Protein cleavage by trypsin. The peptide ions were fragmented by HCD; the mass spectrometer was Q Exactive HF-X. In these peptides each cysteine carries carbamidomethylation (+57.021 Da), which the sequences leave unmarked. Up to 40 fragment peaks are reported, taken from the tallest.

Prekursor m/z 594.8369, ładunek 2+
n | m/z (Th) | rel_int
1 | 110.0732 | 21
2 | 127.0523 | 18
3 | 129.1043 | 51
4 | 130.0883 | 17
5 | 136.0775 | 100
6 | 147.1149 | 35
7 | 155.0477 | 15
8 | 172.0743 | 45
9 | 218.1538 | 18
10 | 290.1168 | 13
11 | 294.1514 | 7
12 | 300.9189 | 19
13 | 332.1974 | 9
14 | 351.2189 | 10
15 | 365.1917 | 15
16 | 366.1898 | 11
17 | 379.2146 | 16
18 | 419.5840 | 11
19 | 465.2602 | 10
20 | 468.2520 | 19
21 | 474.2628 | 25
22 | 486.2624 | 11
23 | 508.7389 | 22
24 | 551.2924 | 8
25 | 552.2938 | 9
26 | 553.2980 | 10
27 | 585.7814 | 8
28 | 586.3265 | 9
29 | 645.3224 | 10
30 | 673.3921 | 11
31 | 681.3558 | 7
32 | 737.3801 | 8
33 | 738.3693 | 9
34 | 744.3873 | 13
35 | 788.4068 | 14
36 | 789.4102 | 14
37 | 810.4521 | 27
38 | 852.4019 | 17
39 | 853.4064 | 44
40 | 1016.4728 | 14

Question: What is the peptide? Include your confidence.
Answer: AGIHHEVLNAK
Certainty: 0.99

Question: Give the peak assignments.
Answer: 110.07 (immonium H), 129.10 (y1-18), 130.09 (y1-17), 147.11 (y1), 218.15 (y2), 332.20 (y3), 351.22 (a4), 379.21 (b4), 465.26 (y8-18^2), 474.26 (y8^2), 486.26 (b9^2), 586.33 (precursor-17^2), 645.32 (b6), 673.39 (y6), 744.39 (b7), 810.45 (y7)

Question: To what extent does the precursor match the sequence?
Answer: Referenced to the computed m/z of 594.8278, the error is +15.2 ppm.

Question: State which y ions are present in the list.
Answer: y1, y2, y3, y6, y7 and y8.